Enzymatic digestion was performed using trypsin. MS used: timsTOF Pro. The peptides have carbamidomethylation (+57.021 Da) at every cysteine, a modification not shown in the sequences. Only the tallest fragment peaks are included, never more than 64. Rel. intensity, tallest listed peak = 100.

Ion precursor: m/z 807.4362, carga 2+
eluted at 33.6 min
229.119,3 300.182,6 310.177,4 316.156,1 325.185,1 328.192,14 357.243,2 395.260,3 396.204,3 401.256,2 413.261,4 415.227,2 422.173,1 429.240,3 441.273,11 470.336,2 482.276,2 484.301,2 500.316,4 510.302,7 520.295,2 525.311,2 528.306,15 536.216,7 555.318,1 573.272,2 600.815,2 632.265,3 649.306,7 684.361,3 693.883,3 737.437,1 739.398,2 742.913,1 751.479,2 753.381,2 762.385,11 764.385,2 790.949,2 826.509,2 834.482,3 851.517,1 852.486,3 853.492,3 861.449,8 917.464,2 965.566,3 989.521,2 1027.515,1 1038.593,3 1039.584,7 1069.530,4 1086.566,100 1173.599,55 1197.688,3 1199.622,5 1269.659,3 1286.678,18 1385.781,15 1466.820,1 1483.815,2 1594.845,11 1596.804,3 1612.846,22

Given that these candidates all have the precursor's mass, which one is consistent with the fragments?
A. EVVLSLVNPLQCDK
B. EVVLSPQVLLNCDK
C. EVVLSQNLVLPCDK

EVVLSPQVLLNCDK, labeled B. Matched b and y ions stand at 9 for A, 16 for B and 9 for C.

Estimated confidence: high
Fragment matches: b2 at 229.119; b3-H2O at 310.177; b3 at 328.192; y3 at 422.173; b4 at 441.273; b5 at 528.306; y4 at 536.216; y5 at 649.306; y13++ at 742.913; y6 at 762.385; b8-H2O at 834.482; b8 at 852.486; y7 at 861.449; b9 at 965.566; y8 at 989.521; y9-NH3 at 1069.530; y9 at 1086.566; y10 at 1173.599; y11-NH3 at 1269.659; y11 at 1286.678; y13-H2O at 1466.820
Apparently also in the isolation window: ELGICPDDAAVIPIK (2+), giving y4 at 470.336; b5 at 573.272; y8 at 826.509; y10 at 1038.593